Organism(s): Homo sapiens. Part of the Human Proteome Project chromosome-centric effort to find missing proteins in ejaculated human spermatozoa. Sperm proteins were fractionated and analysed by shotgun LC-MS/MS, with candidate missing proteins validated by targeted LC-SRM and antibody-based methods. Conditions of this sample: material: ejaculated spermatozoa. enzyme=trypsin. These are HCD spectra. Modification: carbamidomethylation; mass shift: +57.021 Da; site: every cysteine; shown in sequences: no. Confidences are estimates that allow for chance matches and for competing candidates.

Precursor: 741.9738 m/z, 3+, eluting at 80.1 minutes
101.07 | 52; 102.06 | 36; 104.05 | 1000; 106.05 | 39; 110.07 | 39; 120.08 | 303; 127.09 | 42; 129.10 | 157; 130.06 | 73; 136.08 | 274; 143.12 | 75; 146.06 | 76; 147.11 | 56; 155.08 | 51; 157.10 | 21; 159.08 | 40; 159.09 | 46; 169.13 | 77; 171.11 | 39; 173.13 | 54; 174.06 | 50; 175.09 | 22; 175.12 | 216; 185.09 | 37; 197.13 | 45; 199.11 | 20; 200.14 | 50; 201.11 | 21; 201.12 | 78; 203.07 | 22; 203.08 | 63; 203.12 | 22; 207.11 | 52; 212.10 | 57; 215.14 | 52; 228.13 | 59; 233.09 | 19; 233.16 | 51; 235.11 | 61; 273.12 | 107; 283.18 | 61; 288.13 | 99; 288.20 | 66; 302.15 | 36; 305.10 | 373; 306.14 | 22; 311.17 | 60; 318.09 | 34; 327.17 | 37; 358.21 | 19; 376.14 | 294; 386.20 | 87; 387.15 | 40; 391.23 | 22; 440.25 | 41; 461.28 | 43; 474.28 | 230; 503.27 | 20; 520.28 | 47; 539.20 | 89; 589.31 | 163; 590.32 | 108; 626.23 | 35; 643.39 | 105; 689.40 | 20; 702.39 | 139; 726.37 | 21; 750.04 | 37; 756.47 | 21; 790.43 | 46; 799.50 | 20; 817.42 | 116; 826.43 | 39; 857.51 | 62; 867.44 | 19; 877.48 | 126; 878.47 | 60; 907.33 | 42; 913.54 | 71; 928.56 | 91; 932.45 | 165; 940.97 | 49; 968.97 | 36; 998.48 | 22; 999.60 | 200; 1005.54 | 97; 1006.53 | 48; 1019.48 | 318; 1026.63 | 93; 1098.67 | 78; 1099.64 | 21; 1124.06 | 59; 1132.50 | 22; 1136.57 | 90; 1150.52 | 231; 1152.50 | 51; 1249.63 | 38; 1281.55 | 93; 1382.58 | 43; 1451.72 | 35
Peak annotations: 175.12 is y1 +R, 288.20 is y2 +L, 474.28 is y3 +W, 589.31 is y4 +D, 702.39 is y5 +I, 817.42 is y6 +D, 932.45 is y7 +D, 1019.48 is y8 +S, 1150.52 is y9 +M, 1281.55 is y10 +M, 174.06 is b1 +(ac)-M, 305.10 is b2 +M, 376.14 is b3 +A, 539.20 is b4 +Y, 626.23 is b5 +S, 1132.50 is y9-H2O, 146.06 is a1, 175.09 is internal MA-CO, 203.07 is internal SD, 203.08 is internal MA, 207.11 is internal AY-CO, 233.09 is internal TM, 235.11 is internal AY, 318.09 is internal SDD, 104.05 is Imm-M, 136.08 is Imm-Y, 159.09 is Imm-W
Assignment: (ac)-MMAYSDTTMMSDDIDWLR
P(correct): 0.99
Chemical formula: C93H142N22O33S4
Precursor error: +0.1 ppm
Intensity explained: 50%
Cleavages seen: 15 of 17
Neutral mass: 2222.900 Da